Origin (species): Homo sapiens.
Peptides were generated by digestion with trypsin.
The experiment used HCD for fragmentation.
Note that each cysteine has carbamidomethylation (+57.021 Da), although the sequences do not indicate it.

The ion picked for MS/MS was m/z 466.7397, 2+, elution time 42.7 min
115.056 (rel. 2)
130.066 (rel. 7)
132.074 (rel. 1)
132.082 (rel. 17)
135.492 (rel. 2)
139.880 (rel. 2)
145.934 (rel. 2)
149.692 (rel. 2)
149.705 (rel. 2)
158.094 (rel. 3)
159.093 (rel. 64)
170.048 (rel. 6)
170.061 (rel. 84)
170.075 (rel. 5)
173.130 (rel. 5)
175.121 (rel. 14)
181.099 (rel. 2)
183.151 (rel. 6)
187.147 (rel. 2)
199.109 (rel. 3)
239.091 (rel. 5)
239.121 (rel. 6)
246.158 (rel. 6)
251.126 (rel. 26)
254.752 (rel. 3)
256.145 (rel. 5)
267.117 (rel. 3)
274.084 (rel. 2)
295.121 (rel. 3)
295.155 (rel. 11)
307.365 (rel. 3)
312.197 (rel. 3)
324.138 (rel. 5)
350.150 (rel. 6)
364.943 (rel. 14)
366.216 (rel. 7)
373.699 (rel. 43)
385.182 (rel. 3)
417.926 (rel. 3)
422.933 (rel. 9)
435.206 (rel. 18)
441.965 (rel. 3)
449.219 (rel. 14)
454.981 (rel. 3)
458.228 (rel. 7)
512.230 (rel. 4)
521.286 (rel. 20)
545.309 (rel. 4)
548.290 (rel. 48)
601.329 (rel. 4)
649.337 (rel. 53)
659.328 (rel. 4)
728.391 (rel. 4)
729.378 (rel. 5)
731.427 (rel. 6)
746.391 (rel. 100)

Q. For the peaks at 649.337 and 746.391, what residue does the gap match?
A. A gap of 97.054 fits proline (P), residue mass 97.053.

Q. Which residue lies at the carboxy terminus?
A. It is arginine (R).

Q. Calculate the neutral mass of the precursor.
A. The neutral mass is 931.465 Da, from (m/z − 1.00728) × 2.

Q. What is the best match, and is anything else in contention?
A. WPTLMER
Confidence: very high

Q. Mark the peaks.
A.
- y1-NH3, 158.09
- imm(W), 159.09
- y1, 175.12
- PT-H2O internal, 181.10
- PT internal, 199.11
- a2, 256.15
- PTL internal, 312.20
- y6²⁺, 373.70
- y3, 435.21
- p-NH3²⁺, 458.23
- y4, 548.29
- y5, 649.34
- y6, 746.39

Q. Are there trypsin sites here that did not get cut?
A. No missed cleavages.

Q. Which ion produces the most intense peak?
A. Peak m/z 746.391 -> y6: the last 6 residues (PTLMER), charge 1+.

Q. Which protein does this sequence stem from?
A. Ankyrin repeat domain-containing protein 36A (ANKRD36, A6QL64), residues 9 to 15.

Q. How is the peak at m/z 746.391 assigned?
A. The ion y6 gives the peak at m/z 746.391; it corresponds to the last 6 residues (PTLMER), charge 1+.